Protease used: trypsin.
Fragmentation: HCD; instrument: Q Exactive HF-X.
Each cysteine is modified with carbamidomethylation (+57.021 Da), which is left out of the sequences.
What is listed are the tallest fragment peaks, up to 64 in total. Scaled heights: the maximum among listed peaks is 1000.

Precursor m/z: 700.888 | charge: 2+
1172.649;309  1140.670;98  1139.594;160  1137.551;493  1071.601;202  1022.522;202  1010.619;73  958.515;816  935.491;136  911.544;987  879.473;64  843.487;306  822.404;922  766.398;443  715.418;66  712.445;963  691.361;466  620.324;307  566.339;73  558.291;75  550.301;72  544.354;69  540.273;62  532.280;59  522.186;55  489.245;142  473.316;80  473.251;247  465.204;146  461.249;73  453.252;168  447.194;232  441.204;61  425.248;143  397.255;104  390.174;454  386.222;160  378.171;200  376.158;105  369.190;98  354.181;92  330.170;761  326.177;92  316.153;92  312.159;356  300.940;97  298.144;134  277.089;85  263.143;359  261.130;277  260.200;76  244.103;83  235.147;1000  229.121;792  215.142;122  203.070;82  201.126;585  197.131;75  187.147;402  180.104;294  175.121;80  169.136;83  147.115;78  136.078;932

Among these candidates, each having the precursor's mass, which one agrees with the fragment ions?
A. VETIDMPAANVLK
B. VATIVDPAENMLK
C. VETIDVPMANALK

Answer: A
A count of matched b and y ions gives 11 for A, 2 for B and 8 for C.

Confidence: very high
Peaks accounted for: 147.12 = y(1)+; 201.13 = a(2)+; 229.12 = b(2)+; 260.20 = y(2)+; 312.16 = b(3)-H2O+; 330.17 = b(3)+; 354.18 = internal PAAN; 425.25 = b(4)-H2O+; 453.25 = internal PAANV; 473.32 = y(4)+; 540.27 = b(5)-H2O+; 544.35 = y(5)+; 566.34 = internal PAANVL; 712.45 = y(7)+; 843.49 = y(8)+; 958.52 = y(9)+; 1071.60 = y(10)+; 1172.65 = y(11)+
Looks chimeric with: YVDSIMAFSPNR (2+, m/z 700.35): 175.12 = y(1)+; 263.14 = b(2)+; 378.17 = b(3)+; 386.22 = y(3)+; 465.20 = b(4)+; 473.25 = y(4)+; 620.32 = y(5)+; 691.36 = y(6)+; 822.40 = y(7)+; 935.49 = y(8)+; 1022.52 = y(9)+; 1137.55 = y(10)+